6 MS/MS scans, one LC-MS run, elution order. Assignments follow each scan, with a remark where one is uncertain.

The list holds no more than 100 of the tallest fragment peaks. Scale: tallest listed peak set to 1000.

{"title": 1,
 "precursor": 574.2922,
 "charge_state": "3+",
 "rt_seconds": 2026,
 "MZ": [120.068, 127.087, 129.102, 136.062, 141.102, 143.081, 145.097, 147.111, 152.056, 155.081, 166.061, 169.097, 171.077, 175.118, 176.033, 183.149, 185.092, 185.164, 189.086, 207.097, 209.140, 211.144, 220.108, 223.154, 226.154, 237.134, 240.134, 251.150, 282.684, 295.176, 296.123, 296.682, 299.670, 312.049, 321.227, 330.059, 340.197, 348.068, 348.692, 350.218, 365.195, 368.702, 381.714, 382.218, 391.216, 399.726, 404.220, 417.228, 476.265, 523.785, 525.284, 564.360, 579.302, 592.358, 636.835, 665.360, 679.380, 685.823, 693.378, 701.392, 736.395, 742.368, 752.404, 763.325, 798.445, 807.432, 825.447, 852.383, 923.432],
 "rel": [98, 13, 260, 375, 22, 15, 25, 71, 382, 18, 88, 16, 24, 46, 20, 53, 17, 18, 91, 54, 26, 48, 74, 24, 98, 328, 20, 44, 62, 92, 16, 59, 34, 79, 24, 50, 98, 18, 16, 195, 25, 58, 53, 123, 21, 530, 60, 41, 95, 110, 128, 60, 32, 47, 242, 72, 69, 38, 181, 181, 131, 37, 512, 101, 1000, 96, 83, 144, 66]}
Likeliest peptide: KPLTS[+79.9663]SSAAPQRPIST, probability 0.30 or KPLTSS[+79.9663]SAAPQRPIST, probability 0.20 or KPLTSSS[+79.9663]AAPQRPIST, probability 0.20 or KPLT[+79.9663]SSSAAPQRPIST, probability 0.20
Localization is not certain.
Interpreted peaks, assuming the first:
120.07	y1
207.10	y2
701.39	y6
798.45	y7
399.73	y7^2
226.15	b2
852.38	b8
189.09	y2-H2O
391.22	y7-NH3^2
321.23	b3-H2O
825.45	b9-H3PO4
141.10	internal AP-CO
143.08	internal AA
169.10	internal AP
183.15	internal PL-CO
211.14	internal PL
240.13	internal AAP
382.22	internal PQR
592.36	internal PQRPI

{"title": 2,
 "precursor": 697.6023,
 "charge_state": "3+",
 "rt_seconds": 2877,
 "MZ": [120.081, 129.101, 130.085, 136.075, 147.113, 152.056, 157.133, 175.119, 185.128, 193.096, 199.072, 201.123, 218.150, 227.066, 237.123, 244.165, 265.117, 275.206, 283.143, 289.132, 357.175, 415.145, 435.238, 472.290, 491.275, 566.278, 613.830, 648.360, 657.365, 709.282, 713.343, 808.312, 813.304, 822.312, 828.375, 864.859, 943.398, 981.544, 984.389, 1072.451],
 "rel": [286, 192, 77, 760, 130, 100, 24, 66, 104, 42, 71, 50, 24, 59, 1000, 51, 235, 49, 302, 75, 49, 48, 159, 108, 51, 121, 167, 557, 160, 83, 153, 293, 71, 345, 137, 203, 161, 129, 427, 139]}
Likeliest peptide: TYIS[+79.9663]ETDEEDDFMC[+57.0215]KK, probability 0.98
Interpreted peaks:
147.11	y1
275.21	y2
435.24	y3
566.28	y4
713.34	y5
357.18	y5^2
828.38	y6
943.40	y7
1072.45	y8
709.28	y11^2
265.12	b2
129.10	y1-H2O
130.09	y1-NH3
808.31	y13-H3PO4^2
864.86	y14-H3PO4^2
237.12	a2
289.13	internal C[+57.0215]K
120.08	imm. F
136.08	imm. Y

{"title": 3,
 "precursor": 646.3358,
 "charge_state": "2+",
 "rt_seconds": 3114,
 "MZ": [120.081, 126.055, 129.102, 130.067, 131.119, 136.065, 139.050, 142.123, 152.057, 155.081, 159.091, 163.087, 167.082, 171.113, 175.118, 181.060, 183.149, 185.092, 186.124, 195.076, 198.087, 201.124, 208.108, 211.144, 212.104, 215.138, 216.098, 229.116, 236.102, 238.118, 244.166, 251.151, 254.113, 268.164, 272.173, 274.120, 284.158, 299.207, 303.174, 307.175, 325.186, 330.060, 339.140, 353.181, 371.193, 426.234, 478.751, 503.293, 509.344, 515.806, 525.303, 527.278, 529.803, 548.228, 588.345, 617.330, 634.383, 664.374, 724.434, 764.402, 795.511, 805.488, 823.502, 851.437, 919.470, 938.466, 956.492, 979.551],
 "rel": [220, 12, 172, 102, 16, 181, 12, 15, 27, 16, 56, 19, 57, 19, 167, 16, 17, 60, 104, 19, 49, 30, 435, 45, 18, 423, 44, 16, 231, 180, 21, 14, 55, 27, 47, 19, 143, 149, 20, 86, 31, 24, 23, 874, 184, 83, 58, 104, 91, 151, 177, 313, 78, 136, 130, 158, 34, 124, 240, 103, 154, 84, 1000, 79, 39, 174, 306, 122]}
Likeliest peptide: KGLPLGSAVSS[+79.9663]PV, probability 0.98
Interpreted peaks:
215.14	y2
186.12	b2
299.21	b3
509.34	b5
724.43	b8
823.50	b9
284.16	y3-H3PO4
371.19	y4-H3PO4
805.49	b9-H2O
979.55	b11-H3PO4
795.51	a9
198.09	internal GSA-H2O
216.10	internal GSA
268.16	internal GLP
426.23	internal PLGSA
525.30	internal PLGSAV

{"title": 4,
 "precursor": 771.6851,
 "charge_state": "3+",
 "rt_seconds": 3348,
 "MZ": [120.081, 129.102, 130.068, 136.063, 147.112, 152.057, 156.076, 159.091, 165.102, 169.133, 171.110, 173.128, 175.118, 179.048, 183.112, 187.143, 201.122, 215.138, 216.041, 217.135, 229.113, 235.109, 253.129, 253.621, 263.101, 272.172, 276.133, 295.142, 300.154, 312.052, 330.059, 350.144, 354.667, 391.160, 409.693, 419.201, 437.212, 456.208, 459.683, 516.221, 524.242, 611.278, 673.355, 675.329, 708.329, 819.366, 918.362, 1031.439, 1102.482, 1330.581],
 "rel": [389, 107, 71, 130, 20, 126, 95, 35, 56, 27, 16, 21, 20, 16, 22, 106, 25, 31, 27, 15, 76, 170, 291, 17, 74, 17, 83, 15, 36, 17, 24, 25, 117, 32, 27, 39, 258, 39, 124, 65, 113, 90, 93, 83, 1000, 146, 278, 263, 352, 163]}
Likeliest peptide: KSTGSVDY[+79.9663]LALDFQPSSPSPH, probability 0.99
Interpreted peaks:
156.08	y1
253.13	y2
437.21	y4
524.24	y5
611.28	y6
708.33	y7
354.67	y7^2
675.33	b7
918.36	b8
459.68	b8^2
1031.44	b9
516.22	b9^2
1102.48	b10
1330.58	b12
419.20	y4-H2O
253.62	y5-H2O^2
819.37	y8-NH3
409.69	y8-H2O^2
300.15	b3-NH3
263.10	internal DF
276.13	internal FQ
391.16	internal DFQ
456.21	internal PSSPS
120.08	imm. F
216.04	imm. Y(ph)

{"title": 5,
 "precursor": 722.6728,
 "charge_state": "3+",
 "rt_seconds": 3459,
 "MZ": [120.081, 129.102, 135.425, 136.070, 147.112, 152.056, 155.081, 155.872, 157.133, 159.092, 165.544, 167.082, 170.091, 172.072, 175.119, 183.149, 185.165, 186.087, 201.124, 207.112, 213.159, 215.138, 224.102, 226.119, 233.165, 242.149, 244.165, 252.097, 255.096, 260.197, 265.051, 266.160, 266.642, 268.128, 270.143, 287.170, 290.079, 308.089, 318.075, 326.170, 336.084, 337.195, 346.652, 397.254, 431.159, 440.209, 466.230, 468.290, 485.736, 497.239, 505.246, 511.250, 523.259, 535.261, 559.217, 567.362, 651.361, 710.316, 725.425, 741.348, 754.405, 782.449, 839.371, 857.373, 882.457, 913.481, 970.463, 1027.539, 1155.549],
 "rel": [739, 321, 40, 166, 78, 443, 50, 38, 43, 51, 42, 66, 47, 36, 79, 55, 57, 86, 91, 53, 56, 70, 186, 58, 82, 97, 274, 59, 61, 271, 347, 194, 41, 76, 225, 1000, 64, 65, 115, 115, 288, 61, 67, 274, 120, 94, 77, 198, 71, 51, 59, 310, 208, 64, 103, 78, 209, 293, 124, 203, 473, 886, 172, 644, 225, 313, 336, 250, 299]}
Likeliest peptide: S[+79.9663]PTGPSNSFLANMGGTVAHKI, probability 0.90
Interpreted peaks:
260.20	y2
397.25	y3
468.29	y4
567.36	y5
725.43	y7
782.45	y8
913.48	y9
1027.54	y10
167.08	b2-H3PO4
268.13	b3-H3PO4
710.32	b8-H3PO4
857.37	b9-H3PO4
970.46	b10-H3PO4
1155.55	b12-H3PO4
337.20	internal AHK
440.21	internal PTGPS
120.08	imm. F

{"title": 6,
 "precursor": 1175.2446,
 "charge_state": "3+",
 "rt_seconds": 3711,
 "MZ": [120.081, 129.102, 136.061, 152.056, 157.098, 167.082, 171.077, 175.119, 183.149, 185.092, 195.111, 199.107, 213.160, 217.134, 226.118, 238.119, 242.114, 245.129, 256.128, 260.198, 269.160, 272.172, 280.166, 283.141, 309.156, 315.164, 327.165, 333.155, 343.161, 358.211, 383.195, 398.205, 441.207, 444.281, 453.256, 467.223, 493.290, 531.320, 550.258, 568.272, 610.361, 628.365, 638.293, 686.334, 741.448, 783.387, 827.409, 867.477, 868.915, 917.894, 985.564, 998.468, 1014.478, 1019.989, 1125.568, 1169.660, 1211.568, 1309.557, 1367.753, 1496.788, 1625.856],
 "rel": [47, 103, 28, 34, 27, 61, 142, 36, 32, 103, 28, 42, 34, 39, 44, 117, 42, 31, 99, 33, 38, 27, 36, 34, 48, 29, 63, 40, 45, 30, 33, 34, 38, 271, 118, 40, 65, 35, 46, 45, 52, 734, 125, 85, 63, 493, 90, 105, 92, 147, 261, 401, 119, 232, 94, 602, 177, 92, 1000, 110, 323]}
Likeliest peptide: ES[+79.9663]SVDRPTFLDKDGGLVEEPTPSPFLPSPSLK with an M+2 precursor, probability 0.45 or ESS[+79.9663]VDRPTFLDKDGGLVEEPTPSPFLPSPSLK with an M+2 precursor, probability 0.35 or ESSVDRPT[+79.9663]FLDKDGGLVEEPTPSPFLPSPSLK with an M+2 precursor, probability 0.10
Localization is not certain.
Interpreted peaks, assuming the first:
260.20	y2
444.28	y4
531.32	y5
628.37	y6
741.45	y7
985.56	y9
493.29	y9^2
1169.66	y11
1367.75	y13
1496.79	y14
1625.86	y15
129.10	y1-H2O
610.36	y6-H2O
1309.56	b11-H2O
157.10	internal PS-CO
167.08	internal PS-H2O
185.09	internal PS
199.11	internal PT
213.16	internal LV
217.13	internal PF-CO
245.13	internal PF
343.16	internal DGGL
358.21	internal PFL
120.08	imm. F

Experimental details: Source organism: Homo sapiens. Proteomic and phosphoproteomic profiling of a panel of AML, esophageal and hepatocellular carcinoma cell lines, each grown in three independent cultures, to train a machine learning model that ranks anti-cancer drugs by efficacy. Runs are basal profiles without drug treatment. Sample details: material: cancer cell line. Protease for the digest: trypsin. Recorded on Q Exactive Plus.